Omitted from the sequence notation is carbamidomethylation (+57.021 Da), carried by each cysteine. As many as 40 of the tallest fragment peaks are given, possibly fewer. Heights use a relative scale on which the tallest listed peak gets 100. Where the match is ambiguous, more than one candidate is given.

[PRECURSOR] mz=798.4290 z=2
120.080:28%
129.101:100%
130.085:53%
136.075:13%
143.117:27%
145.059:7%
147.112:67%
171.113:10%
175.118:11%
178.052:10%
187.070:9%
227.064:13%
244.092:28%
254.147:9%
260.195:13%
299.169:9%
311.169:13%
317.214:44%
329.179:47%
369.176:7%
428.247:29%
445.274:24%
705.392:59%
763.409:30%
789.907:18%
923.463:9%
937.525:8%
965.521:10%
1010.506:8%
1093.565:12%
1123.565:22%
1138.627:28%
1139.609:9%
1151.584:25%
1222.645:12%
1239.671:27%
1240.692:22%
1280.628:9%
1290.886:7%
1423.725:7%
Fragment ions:
| m/z | ion |
|---|---|
| 120.080 | immonium F |
| 129.101 | y1-H2O |
| 130.085 | y1-NH3 |
| 136.075 | immonium Y |
| 143.117 | internal GI-CO |
| 147.112 | y1 |
| 171.113 | internal GI |
| 187.070 | b2 |
| 227.064 | b3-NH3 |
| 244.092 | b3 |
| 260.195 | y2 |
| 299.169 | internal IQG |
| 317.214 | y3 |
| 428.247 | y4-NH3 |
| 445.274 | y4 |
| 705.392 | y12++ |
| 789.907 | precursor-NH3++ |
| 1138.627 | y9 |
| 1151.584 | b10 |
| 1222.645 | y10-NH3 |
| 1239.671 | y10 |
Rank 1: AN[Deamidated]GITYNRFIQGLK
Match confidence: very high, 98%
Mods: deamidation on N2
Theoretical neutral mass: 1594.8467 Da
Precursor error: -2.1 ppm
Share of listed intensity explained: 71%
Protein match: Large ribosomal subunit protein bL20 (rplT, O88058)
Protein's organism: Streptomyces coelicolor
Observed mass: 1594.843 Da

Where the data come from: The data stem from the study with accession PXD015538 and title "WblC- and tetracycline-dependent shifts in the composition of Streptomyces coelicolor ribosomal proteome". The origin of the sample is Streptomyces coelicolor A3(2). Sample conditions: strain: A3(2); material: 70S ribosome fraction; genotype: wblC deletion mutant; treatment: tetracycline; dose: 0.25 µg/ml; time: 2 h. The protein sample was treated with trypsin for digestion. These are HCD spectra acquired on Q Exactive.